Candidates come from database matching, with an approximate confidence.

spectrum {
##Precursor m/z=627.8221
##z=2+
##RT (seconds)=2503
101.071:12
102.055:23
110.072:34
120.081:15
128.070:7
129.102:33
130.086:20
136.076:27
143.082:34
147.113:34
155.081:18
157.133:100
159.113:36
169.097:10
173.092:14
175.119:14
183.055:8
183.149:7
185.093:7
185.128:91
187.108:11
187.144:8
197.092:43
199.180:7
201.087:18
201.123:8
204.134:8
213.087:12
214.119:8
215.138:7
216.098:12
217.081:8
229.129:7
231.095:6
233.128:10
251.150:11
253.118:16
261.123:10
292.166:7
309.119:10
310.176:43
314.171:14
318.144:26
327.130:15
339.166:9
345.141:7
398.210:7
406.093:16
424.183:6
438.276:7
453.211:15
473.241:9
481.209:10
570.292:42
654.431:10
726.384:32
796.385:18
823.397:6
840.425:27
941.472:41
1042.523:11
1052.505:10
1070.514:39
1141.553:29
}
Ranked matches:
1. LAETNVGPYYK (99%)
Modified residues: none; Theoretical neutral mass: 1253.6292 Da; Intensity explained: 64%; Cleavages seen: 9 of 10; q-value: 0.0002; Source protein: N-alpha-acetyltransferase 40 (Naa40, Q9VAI4); Protein positions: 63-73; Order taken from the database: V6-G7
Peaks accounted for: 102.055 immonium E, 129.102 y1-H2O, 130.086 y1-NH3, 136.076 immonium Y, 147.113 y1, 155.081 internal-GP, 157.133 a2, 173.092 internal-AE-CO, 185.128 b2, 201.087 internal-AE, 214.119 internal-NV, 216.098 internal-TN, 233.128 internal-PY-CO, 261.123 internal-PY, 292.166 y2-H2O, 310.176 y2, 314.171 b3, 318.144 internal-GPY, 327.130 internal-ETN-H2O, 345.141 internal-ETN, 424.183 internal-PYY, 473.241 y3, 481.209 internal-GPYY, 570.292 y4, 726.384 y6, 823.397 y7-NH3, 840.425 y7, 941.472 y8, 1052.505 y9-H2O, 1070.514 y9, 1141.553 y10

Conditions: The sample was prepared from Drosophila melanogaster. The protease used was trypsin. These are HCD spectra acquired on Q Exactive.